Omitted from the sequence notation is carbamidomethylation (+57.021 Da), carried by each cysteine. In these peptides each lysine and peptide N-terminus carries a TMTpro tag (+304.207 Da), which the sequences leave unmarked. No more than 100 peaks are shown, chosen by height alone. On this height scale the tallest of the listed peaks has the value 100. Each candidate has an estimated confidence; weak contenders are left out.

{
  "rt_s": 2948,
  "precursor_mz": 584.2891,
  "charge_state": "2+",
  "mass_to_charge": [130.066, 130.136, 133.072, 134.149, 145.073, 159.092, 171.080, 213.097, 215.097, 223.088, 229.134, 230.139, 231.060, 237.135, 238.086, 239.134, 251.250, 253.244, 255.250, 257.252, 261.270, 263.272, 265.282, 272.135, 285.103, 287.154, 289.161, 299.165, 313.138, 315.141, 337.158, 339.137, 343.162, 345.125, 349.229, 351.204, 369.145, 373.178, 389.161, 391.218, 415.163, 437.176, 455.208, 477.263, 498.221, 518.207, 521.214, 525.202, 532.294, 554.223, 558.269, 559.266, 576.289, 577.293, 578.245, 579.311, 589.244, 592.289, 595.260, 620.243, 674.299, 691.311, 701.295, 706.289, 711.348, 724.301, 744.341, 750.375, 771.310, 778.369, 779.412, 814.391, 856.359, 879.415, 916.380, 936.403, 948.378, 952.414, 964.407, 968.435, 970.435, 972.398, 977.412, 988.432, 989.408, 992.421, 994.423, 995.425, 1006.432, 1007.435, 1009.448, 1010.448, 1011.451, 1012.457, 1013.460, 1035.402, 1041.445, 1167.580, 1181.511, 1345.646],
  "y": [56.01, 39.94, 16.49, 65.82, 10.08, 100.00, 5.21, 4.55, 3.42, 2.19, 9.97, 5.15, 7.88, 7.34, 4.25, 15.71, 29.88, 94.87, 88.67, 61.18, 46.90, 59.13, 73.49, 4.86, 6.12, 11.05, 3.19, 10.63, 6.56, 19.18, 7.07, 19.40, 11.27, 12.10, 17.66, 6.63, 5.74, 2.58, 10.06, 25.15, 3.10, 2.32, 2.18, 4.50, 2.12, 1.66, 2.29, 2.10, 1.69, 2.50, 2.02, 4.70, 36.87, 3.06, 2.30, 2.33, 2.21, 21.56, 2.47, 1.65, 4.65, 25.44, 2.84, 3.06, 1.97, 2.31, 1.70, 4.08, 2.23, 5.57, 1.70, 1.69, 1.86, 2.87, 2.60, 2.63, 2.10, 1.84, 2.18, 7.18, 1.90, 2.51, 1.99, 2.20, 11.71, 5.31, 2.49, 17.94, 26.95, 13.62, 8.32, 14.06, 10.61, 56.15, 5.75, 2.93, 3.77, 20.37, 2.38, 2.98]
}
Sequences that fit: none found
Precursor neutral mass: 1166.564 Da

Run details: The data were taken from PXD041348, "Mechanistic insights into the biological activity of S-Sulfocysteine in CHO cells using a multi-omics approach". Sample origin: Cricetulus griseus. Proteolysis: trypsin. Data were collected on timsTOF Pro.